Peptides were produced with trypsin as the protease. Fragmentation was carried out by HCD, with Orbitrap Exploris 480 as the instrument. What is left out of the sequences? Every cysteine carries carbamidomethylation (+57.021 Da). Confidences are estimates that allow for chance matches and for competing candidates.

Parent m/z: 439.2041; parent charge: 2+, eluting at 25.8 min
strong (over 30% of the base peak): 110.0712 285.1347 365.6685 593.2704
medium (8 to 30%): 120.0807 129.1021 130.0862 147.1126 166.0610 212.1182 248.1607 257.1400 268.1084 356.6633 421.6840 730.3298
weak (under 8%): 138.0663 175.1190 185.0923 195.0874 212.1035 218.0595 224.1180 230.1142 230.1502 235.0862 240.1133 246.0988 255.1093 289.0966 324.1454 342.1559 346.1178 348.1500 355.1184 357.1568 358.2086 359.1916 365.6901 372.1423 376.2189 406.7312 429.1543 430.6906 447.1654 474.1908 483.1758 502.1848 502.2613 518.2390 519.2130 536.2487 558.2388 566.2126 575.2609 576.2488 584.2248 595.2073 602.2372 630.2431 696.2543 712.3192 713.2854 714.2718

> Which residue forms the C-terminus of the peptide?
K, lysine.

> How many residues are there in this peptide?
Residues: 7.

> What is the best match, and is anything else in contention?
FHGCQTK
Estimated probability: 99%

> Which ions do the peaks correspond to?
y6 2+: 365.67
y5: 593.27
b2: 285.13
immonium H: 110.07
immonium F: 120.08
y1-H2O: 129.10
a2: 257.14
y1: 147.11
y2: 248.16
y1-NH3: 130.09
y6: 730.33
y6-H2O 2+: 356.66
y4: 536.25
int. GC: 218.06
y3-NH3: 359.19
int. GCQT: 447.17
y3: 376.22
b3: 342.16
int. HGCQ: 483.18
y5-H2O: 575.26
int. GCQ: 346.12
y3-H2O: 358.21
int. HG: 195.09
y2-H2O: 230.15
b5: 630.24
y5-NH3: 576.25
b4: 502.18
int. HGC: 355.12
y6-NH3 2+: 357.16
int. QT-H2O: 212.10
int. QT: 230.11
a4: 474.19
y6-H2O: 712.32
b6-H2O: 713.29
int. CQ: 289.10
y4-H2O: 518.24
b6-NH3: 714.27
prec-NH3 2+: 430.69
b3-H2O: 324.15

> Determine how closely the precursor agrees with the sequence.
Referenced to the computed m/z of 439.2029, the error is +2.8 ppm.

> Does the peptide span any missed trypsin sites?
No site was missed.

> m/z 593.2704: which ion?
Identity of m/z 593.2704: y5 - the last 5 residues (GCQTK), charge 1+.

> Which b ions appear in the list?
b2, b3, b4 and b5.